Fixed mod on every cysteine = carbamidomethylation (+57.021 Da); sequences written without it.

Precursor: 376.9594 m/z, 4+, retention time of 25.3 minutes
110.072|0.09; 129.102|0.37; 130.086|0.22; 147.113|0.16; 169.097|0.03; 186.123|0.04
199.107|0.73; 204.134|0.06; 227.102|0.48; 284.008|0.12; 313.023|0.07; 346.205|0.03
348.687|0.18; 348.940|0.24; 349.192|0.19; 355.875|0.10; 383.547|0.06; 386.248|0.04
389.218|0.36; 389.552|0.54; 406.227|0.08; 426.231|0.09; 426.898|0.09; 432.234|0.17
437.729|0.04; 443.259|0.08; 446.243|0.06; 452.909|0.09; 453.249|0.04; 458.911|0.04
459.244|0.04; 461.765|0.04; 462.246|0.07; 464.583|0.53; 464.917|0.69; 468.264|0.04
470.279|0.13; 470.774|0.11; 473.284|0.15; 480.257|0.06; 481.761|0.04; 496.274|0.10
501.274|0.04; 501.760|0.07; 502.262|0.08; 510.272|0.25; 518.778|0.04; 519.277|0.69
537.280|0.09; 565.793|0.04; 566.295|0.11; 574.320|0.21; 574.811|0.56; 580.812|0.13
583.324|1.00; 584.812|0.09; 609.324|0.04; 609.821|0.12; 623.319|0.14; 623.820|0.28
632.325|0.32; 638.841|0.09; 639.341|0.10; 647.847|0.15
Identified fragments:
- 147.113: y1
- 204.134: y2
- 346.205: y4
- 443.259: y5
- 470.279: y9²⁺
- 583.324: y11²⁺
- 389.218: y11³⁺
- 647.847: y12²⁺
- 432.234: y12³⁺
- 464.583: y13³⁺
- 348.687: y13⁴⁺
- 129.102: y1-H2O
- 130.086: y1-NH3
- 186.123: y2-H2O
- 426.231: y5-NH3
- 461.765: y9-NH3²⁺
- 574.320: y11-H2O²⁺
- 574.811: y11-NH3²⁺
- 638.841: y12-H2O²⁺
- 639.341: y12-NH3²⁺
- 348.940: y13⁴⁺ iso1
- 349.192: y13⁴⁺ iso2
- 464.917: y13³⁺ iso1
Candidate sequences:
#1 LPEPERSPRPAAGK	99%
Modified residues: none | Formula: C65H109N21O20 | Error: -4.8 ppm | From protein: Integrin-linked kinase-associated serine/threonine phosphatase 2C (ILKAP, Q9H0C8) | Protein positions: 7-20 | Organism: Homo sapiens | Order not fixed by the main ion series: P4-E5, R6-R9

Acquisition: Taxon: Homo sapiens. Spectra were acquired by HCD fragmentation.